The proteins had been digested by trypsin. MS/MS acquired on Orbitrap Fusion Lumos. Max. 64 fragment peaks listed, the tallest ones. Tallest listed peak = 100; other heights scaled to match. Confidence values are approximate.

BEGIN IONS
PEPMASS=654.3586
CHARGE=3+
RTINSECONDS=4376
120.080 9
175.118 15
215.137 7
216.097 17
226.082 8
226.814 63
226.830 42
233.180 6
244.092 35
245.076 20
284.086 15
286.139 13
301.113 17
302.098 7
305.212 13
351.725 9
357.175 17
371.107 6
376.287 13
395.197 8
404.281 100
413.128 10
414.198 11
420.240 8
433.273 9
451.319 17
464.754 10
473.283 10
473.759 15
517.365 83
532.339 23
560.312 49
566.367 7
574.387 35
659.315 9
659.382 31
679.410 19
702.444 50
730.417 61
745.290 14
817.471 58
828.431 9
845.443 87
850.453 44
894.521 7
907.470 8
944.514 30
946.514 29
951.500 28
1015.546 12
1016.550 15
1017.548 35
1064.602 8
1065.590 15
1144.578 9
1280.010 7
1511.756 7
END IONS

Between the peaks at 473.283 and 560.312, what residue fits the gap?
Taking the difference yields 87.029, in agreement with serine (S), residue mass 87.032.

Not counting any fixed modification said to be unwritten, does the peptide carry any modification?
Yes, the following: a TMTpro tag on the N-terminus and deamidation on N5.

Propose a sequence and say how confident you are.
[+304.2071]-VIGQN[+0.9840]EAVDAVSNAIR
Confidence: 99%

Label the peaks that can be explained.
b1+ at 404.281, y8+ at 845.443, b2+ at 517.365, y7+ at 730.417, b5+ at 817.471, b4+ at 702.444, y5+ at 560.312, b3+ at 574.387, internal QN[+0.9840] at 244.092, b7+ at 1017.548, y6+ at 659.382, y9+ at 944.514, b6+ at 946.514, internal N[+0.9840]E at 245.076, internal GQN[+0.9840] at 301.113, internal QN[+0.9840]-CO at 216.097, internal AVDA at 357.175, y1+ at 175.118, y10+ isotope at 1016.550, cleaved tag at 305.212, a1+ at 376.287, internal AVD at 286.139, y10+ at 1015.546, internal IGQN[+0.9840] at 414.198, y4+ at 473.283

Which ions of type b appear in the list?
b1, b2, b3, b4, b5, b6 and b7.

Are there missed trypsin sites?
None.

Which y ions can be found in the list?
y1, y4, y5, y6, y7, y8, y9 and y10.

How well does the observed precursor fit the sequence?
The expected m/z is 654.3589, making the error -0.5 ppm.